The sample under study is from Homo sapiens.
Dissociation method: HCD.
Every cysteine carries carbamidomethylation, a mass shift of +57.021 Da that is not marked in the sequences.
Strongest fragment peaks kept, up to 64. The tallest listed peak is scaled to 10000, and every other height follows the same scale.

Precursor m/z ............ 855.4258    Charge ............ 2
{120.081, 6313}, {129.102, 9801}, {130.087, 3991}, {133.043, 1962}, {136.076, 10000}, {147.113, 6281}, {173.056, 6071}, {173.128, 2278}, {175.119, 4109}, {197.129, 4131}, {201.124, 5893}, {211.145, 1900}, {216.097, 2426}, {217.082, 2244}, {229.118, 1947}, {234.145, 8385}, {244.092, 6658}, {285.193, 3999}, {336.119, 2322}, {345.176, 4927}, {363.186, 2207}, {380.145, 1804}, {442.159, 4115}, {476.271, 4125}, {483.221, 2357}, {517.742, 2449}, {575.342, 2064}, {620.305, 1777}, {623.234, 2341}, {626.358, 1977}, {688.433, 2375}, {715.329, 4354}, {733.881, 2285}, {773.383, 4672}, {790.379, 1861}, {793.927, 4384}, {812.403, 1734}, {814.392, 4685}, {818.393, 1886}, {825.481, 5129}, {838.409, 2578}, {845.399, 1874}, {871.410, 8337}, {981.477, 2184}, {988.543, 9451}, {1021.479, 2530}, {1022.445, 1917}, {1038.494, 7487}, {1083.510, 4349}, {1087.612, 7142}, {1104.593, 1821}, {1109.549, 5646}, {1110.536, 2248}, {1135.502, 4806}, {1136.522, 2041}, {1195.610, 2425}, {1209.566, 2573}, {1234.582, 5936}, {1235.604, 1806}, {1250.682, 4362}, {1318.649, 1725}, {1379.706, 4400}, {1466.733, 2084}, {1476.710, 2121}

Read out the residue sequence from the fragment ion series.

The neutral mass is 1708.837 Da for the 2+ precursor at m/z 855.4258.

In the y series, reading runs from the C-terminus and begins at water plus a proton (19.018):
y1 147.113: +128.095 = K
y2 234.145: +87.032 = S
y3 363.186: +129.041 = E
y4 476.271: +113.085 = L/I
y5 575.342: +99.071 = V
y6 688.433: +113.091 = L/I
y7 825.481: +137.048 = H
y8 988.543: +163.062 = Y
y9 1087.612: +99.069 = V
y10 1250.682: +163.070 = Y
y11 1379.706: +129.024 = E
y12 1466.733: +87.027 = S
From the end of the y ladder to the whole peptide (MH+): 243.11 = possibly D + K, or G + W

The b ladder begins at 1.007 (a proton) and is read from the N-terminus:
b2 173.056: +172.049 = possibly D + G
b3 244.092: +71.036 = A
b 623.234: +379.142 = a stretch of undetermined residues
b 1135.502: +512.268 = a stretch of undetermined residues
b 1234.582: +99.080 = V
b 1476.710: +242.128 = possibly E + L/I, or K + N
Whole peptide (MH+, less water) minus the last b ion: 215.12 = possibly K + S

Together the steps give <172.049>ASEYVYHLVLESK, with each open stretch written as its mass. Leu and Ile weigh the same, so both are written L.

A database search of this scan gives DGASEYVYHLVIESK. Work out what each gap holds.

DG accounts for the 172.049 gap (calc. 172.048).
Whole peptide: calculated 1708.831 Da, measured 1708.837.

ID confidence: 0.99
Ion assignments: 129.102 is y1-H2O+, 130.087 is y1-NH3+, 136.076 is imm(Y), 147.113 is y1+, 173.056 is b2+, 216.097 is a3+, 217.082 is int SE, 234.145 is y2+, 244.092 is b3+, 345.176 is y3-H2O+, 363.186 is y3+, 380.145 is int SEY, 442.159 is b5-H2O+, 476.271 is y4+, 575.342 is y5+, 623.234 is b6+, 688.433 is y6+, 733.881 is y12++, 825.481 is y7+, 988.543 is y8+, 1087.612 is y9+, 1135.502 is b10+, 1234.582 is b11+, 1250.682 is y10+, 1379.706 is y11+, 1466.733 is y12+, 1476.710 is b13+